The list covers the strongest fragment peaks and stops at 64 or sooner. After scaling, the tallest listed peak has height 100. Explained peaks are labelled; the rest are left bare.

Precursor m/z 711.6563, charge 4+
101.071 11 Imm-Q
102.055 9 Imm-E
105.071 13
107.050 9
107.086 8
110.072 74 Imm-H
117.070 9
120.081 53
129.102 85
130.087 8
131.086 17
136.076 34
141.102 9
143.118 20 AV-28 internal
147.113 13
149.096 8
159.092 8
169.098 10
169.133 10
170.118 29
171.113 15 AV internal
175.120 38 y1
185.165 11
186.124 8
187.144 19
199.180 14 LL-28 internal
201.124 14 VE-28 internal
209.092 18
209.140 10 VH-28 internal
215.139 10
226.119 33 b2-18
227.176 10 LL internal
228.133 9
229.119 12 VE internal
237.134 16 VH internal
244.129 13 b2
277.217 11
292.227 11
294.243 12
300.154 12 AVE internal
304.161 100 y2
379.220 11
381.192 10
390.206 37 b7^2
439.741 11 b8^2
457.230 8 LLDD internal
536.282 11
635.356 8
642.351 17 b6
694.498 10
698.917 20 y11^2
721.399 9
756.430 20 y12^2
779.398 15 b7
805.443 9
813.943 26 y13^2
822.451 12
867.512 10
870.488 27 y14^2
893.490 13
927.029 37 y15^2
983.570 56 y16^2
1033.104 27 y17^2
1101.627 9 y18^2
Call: DKAVEVHVLLLDDLLLLLQRQDER 0.90
Modified residues: none | Formula: C126H215N35O39 | Calculated mass: 2842.5916 Da | Precursor mass error: +1.6 ppm | Explained intensity: 57% | Cleavages seen: 11 of 23 | Precursor neutral mass: 2842.596 Da

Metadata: Sampled organism(s): Homo sapiens. The sample: material: peripheral blood mononuclear cells; treatment: inflammatory stimulation plus dexamethasone; extract: cytoplasmic proteins. Cleaved with trypsin. Fragmentation | HCD.